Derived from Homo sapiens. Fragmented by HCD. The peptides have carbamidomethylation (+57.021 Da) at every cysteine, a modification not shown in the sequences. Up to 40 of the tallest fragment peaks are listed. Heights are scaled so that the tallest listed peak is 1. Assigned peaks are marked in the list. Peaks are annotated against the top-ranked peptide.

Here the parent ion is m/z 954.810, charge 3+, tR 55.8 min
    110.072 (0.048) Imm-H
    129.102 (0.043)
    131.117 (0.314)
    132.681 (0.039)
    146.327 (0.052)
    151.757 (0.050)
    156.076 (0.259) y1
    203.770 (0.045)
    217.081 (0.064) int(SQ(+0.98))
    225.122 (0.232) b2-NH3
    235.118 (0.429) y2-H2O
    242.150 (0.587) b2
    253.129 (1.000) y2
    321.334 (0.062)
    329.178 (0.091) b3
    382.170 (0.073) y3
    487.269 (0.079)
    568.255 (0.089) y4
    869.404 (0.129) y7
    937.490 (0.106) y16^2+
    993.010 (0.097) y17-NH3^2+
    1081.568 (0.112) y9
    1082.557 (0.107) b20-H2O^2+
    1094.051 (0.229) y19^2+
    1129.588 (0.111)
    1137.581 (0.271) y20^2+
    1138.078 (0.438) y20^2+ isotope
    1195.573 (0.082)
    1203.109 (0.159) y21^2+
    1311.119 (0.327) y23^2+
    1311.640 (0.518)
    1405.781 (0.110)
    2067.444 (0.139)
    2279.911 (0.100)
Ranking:
1. LQSQ(+0.98)MSGQQLVEQSHVVLSTLWEPH: 0.65
2. LQSQMSGQQLVEQSHVVLSTLWEPH isolated at M+1: 0.30
Source protein: Bifunctional coenzyme A synthase (COASY, Q13057) | Protein positions: 515-539 | Protein's organism: Homo sapiens | Neutral mass: 2861.408 Da